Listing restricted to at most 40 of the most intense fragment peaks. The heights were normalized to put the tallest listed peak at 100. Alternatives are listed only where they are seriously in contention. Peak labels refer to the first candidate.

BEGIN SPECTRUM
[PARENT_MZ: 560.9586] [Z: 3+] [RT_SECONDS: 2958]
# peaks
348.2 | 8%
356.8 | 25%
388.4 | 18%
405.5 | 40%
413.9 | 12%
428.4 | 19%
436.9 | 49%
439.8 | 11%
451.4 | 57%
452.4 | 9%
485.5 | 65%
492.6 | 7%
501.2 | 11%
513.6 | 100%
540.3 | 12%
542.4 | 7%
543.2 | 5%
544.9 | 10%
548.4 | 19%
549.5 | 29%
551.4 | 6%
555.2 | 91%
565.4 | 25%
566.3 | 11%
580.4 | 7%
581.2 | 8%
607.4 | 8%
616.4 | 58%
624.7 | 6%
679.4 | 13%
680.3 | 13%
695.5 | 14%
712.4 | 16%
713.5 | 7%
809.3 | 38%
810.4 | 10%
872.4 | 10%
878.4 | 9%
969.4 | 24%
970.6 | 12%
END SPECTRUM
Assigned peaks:
y1 451.4
y2 565.4
y3 712.4
y3^2 356.8
y4 872.4
y4^2 436.9
y5^2 501.2
y7^2 624.7
b2 581.2
b3 680.3
b4 809.3
b4^2 405.5
b5 969.4
b5^2 485.5
y2-NH3 548.4
precursor-H2O^3 555.2
y1 iso1 452.4
y2 iso1 566.3
y3 iso1 713.5
b4 iso1 810.4
b5 iso1 970.6
Top hit: [TMTpro]-EM[Oxidation]VEC[Carbamidomethyl]FNK[TMTpro]
Reliability: 99%
Calculated mass: 1679.8508 Da; Mass error: +1.9 ppm; Cleavages seen: 7 of 7; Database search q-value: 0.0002; Observed mass: 1679.854 Da

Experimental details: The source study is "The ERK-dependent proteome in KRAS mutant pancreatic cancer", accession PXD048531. Taxonomy: Homo sapiens. Proteins were subjected to digestion with trypsin. Fragmentation: CID; instrument: Orbitrap Fusion Lumos. Expect fragment mass errors of up to 0.5 m/z.